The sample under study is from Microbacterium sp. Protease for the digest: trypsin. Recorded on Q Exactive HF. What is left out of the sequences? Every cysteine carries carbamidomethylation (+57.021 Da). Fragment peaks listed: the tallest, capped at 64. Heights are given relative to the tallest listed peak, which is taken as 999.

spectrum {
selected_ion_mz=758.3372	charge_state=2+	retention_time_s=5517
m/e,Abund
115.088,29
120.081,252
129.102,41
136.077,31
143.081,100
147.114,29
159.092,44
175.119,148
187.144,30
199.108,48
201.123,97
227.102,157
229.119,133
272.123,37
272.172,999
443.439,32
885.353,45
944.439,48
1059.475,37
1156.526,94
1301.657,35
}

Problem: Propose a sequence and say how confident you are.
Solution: IDMPDWGGWADPR - almost certain

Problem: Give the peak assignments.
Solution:
175.119: y1
272.172: y2
944.439: y8
1059.475: y9
1156.526: y10
229.119: b2
201.123: a2
159.092: W immonium

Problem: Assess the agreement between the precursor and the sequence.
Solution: Theoretical m/z = 758.3379, thus error = -0.9 ppm.

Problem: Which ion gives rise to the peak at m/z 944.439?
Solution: Peak at m/z 944.439, assigned y8: the last 8 residues (WGGWADPR), charge 1+.

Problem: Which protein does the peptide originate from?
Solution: ABC transporter substrate-binding protein (NMQ05_01785, A0ACD4B7I7, Microbacterium maritypicum), residues 411 to 423 (not unique: other genes encoding it, 3).